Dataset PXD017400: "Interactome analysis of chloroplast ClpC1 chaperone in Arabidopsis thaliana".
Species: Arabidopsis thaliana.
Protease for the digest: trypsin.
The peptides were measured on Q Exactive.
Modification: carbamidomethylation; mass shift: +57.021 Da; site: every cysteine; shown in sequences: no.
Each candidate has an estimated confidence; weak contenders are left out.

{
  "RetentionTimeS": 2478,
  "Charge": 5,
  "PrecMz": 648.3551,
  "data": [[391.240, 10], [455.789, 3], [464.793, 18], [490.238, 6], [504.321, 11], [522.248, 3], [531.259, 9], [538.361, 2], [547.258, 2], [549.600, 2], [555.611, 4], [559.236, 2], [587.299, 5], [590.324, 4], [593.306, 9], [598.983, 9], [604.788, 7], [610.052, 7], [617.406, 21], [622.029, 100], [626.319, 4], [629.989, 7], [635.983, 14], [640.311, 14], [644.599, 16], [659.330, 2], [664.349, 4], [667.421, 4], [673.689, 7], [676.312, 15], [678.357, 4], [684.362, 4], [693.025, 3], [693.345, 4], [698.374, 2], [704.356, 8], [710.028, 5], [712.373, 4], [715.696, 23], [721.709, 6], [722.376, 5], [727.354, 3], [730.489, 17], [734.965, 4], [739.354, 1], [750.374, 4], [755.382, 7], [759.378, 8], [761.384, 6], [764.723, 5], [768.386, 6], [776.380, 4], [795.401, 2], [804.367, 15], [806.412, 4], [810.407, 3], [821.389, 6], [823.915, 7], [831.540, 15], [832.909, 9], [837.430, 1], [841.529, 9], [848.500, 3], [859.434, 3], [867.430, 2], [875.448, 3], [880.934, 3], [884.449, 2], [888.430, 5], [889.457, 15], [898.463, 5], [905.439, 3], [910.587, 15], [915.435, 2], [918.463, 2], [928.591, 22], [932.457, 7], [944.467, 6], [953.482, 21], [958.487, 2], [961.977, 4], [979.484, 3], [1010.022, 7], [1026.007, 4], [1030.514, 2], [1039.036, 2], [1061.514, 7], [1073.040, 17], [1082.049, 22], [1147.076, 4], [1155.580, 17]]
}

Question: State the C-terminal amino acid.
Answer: Lysine, K.

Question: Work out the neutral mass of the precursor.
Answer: That works out to 3236.739 Da: (m/z − 1.00728) × 5.

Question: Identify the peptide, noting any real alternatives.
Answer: FRADGEQKEFAKQELQLGSFPTILLFPK - 99%

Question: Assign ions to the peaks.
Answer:
391.240: y3
455.789: y8-H2O++
464.793: y8++
490.238: b4
504.321: y4
522.248: b9-H2O++
531.259: b9++
538.361: PTILL internal
547.258: b5
555.611: b14+++
593.306: b15+++
604.788: b10++
617.406: y5
635.983: b16+++
640.311: b11++
673.689: b17+++
676.312: b6
704.356: b12++
721.709: b19+++
730.489: y6
759.378: b13-H2O++
768.386: b13++
804.367: b7
823.915: b14-H2O++
831.540: y7
832.909: b14++
880.934: b15-NH3++
889.457: b15++
910.587: y8-H2O
915.435: b8-NH3
928.591: y8
932.457: b8
944.467: b16-H2O++
953.482: b16++
1010.022: b17++
1061.514: b9
1073.040: b19-H2O++
1082.049: b19++
1147.076: b20-NH3++
1155.580: b20++

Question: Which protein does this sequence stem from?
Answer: 5'-adenylylsulfate reductase 2, chloroplastic (APR2, P92981), residues 401 to 428 (other genes whose proteins hold it: 5).

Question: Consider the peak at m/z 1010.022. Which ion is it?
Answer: m/z 1010.022 is labelled b17++, which refers to the first 17 residues (FRADGEQKEFAKQELQL), charge 2+.